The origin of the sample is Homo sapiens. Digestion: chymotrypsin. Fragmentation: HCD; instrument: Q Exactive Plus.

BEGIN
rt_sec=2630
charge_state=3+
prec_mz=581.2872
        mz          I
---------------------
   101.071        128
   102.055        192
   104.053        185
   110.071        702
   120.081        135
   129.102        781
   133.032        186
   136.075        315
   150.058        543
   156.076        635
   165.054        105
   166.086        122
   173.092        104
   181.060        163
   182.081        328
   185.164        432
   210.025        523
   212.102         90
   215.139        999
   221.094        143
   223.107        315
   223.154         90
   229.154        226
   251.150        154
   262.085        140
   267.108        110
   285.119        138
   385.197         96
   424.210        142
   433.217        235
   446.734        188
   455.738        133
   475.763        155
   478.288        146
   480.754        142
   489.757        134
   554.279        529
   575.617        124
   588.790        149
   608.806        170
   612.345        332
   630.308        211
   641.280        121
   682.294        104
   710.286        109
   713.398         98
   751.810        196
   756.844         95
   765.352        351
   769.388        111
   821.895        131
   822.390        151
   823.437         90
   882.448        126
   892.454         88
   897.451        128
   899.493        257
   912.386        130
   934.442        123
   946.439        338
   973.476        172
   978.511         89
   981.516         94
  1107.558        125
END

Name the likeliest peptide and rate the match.
1. VISREQMEKDIQEH [0.99]

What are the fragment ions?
[(110.071, "immonium H"), (156.076, "y1+"), (185.164, "a2+"), (765.352, "y12++"), (102.055, "immonium E"), (104.053, "immonium M"), (973.476, "b8+"), (608.806, "b10++"), (822.390, "y13++ isotope"), (285.119, "y2+"), (821.895, "y13++"), (101.071, "immonium Q"), (575.617, "precursor-NH3+++"), (641.280, "y5+"), (769.388, "y6+"), (267.108, "y2-H2O+"), (713.398, "b6+"), (385.197, "y6++"), (756.844, "y12-NH3++")]

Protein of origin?
Disks large homolog 2 (DLG2, Q15700), residues 729 to 742.

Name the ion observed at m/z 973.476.
The peak at m/z 973.476 comes from b8+, that is, the first 8 residues (VISREQME), charge 1+.